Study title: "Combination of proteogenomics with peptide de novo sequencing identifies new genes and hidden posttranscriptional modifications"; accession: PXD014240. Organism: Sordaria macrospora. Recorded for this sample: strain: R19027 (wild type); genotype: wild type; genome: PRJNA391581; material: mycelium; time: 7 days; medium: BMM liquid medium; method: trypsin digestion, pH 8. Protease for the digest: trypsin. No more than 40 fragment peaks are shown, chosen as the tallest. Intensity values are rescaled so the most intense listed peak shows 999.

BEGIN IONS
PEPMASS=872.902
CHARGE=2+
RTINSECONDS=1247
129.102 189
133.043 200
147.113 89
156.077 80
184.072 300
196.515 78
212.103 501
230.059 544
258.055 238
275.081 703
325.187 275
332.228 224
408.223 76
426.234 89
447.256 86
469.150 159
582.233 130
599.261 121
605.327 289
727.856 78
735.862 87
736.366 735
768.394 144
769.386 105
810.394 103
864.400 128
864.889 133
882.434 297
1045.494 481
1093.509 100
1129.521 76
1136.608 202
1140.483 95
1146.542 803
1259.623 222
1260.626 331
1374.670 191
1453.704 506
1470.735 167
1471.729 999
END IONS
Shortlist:
#1 C[+57.0215]NPNLTYNYSADGKK | 0.99
Elemental formula: C74H113N21O26S
Explained intensity: 64%
Backbone bonds with an ion: 10 of 14
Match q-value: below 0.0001
Protein match: Extracellular serine-rich protein (SMACR_08770, A0A8S8ZLK9)
Residues: 617-631
Protein's organism: Sordaria macrospora
Neutral mass: 1743.789 Da
Ions assigned: 147.113 [y1], 332.228 [y3], 447.256 [y4], 605.327 [y6], 768.394 [y7], 882.434 [y8], 1045.494 [y9], 1146.542 [y10], 1259.623 [y11], 1470.735 [y13], 735.862 [y13²⁺], 275.081 [b2], 599.261 [b5], 1140.483 [b9], 129.102 [y1-H2O], 1129.521 [y10-NH3], 1453.704 [y13-NH3], 258.055 [b2-NH3], 469.150 [b4-NH3], 582.233 [b5-NH3], 133.043 [a1], 864.400 [precursor-NH3²⁺], 212.103 [NP internal], 325.187 [PNL internal], 426.234 [PNLT internal], 1260.626 [y11 13C]